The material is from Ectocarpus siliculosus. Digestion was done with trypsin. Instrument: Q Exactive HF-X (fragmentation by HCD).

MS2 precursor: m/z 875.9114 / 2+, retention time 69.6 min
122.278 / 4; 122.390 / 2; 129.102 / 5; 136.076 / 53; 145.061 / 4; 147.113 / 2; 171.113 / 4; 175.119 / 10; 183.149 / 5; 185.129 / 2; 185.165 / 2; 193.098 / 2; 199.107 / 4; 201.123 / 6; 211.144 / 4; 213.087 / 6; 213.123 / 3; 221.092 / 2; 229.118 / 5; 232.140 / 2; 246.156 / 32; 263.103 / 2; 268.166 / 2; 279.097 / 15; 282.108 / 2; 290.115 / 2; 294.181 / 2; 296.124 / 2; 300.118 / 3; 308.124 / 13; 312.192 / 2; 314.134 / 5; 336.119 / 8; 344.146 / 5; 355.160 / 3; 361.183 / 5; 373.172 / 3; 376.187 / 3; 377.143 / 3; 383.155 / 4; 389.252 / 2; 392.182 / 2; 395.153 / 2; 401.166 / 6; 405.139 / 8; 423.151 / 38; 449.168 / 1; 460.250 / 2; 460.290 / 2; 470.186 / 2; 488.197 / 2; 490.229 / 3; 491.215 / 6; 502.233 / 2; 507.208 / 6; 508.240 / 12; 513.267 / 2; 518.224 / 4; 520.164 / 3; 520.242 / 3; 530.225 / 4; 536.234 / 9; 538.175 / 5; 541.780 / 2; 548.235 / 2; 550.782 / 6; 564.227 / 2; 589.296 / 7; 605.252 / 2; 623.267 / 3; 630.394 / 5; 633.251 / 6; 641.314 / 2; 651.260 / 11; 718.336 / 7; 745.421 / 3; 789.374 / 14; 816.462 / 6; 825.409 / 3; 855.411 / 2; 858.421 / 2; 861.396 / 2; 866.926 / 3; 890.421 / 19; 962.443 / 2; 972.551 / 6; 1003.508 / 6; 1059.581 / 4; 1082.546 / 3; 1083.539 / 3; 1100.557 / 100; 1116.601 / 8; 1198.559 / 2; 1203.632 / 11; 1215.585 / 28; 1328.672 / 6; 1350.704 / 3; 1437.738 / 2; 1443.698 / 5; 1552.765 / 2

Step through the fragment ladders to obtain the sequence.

In neutral form, the 2+ precursor at m/z 875.9114 has a mass of 1749.808 Da.

Start at 19.018 (water plus a proton) and follow the y series from the C-terminus:
y1 175.119: +156.101 = R
y2 246.156: +71.037 = A
y3 361.183: +115.027 = D
y4 460.250: +99.067 = V
y5 589.296: +129.046 = E
y6 718.336: +129.040 = E
y7 789.374: +71.038 = A
y8 890.421: +101.047 = T
y9 1003.508: +113.087 = L/I
y10 1100.557: +97.049 = P
y11 1215.585: +115.028 = D
y12 1328.672: +113.087 = L/I
y13 1443.698: +115.026 = D
From: last y ion; to: whole peptide (MH+); difference: 307.12 = possibly C(+57.02) + F

The b series goes from the N-terminus, and its starting value is a proton (1.007):
b2 145.061: +144.054 = possibly G + S
b3 308.124: +163.063 = Y
b4 423.151: +115.027 = D
b5 536.234: +113.083 = L/I
b6 651.260: +115.026 = D
b8 861.396: +210.136 = possibly L/I + P
b9 962.443: +101.047 = T

Together the steps give <144.054>YDLDPLTAEEVDAR, with each open stretch written as its mass. Any L could be I.

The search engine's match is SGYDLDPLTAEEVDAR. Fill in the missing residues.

144.054: SG, 144.053 by calculation
The whole peptide comes to 1749.806 Da, against 1749.808 measured.

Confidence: confident
What each peak is:
* 175.119 = y1
* 246.156 = y2
* 361.183 = y3
* 460.250 = y4
* 589.296 = y5
* 718.336 = y6
* 789.374 = y7
* 890.421 = y8
* 1003.508 = y9
* 1100.557 = y10
* 550.782 = y10^2
* 1215.585 = y11
* 1328.672 = y12
* 1443.698 = y13
* 145.061 = b2
* 308.124 = b3
* 423.151 = b4
* 536.234 = b5
* 651.260 = b6
* 861.396 = b8
* 962.443 = b9
* 1082.546 = y10-H2O
* 1083.539 = y10-NH3
* 541.780 = y10-H2O^2
* 1198.559 = y11-NH3
* 290.115 = b3-H2O
* 405.139 = b4-H2O
* 518.224 = b5-H2O
* 633.251 = b6-H2O
* 395.153 = a4
* 508.240 = a5
* 623.267 = a6
* 183.149 = int PL-CO
* 193.098 = int GY-CO
* 201.123 = int DL-CO
* 211.144 = int PL
* 213.087 = int DP
* 221.092 = int GY
* 229.118 = int DL
* 279.097 = int YD
* 294.181 = int PLT-H2O
* 312.192 = int PLT
* 336.119 = int GYD
* 344.146 = int DLD
* 392.182 = int YDL
* 507.208 = int YDLD
* 641.314 = int PLTAEE
* 136.076 = imm Y
Another precursor seems to contribute: TPDSFSGSGVADAVATLR [z=2] - b2 199.107, b3 314.134, y3 389.252, b4 401.166, y4 460.290, b5 548.235, y6 630.394, y7 745.421, y8 816.462, y10 972.551, y11 1059.581, y12 1116.601, y13 1203.632, y14 1350.704, y15 1437.738, y16 1552.765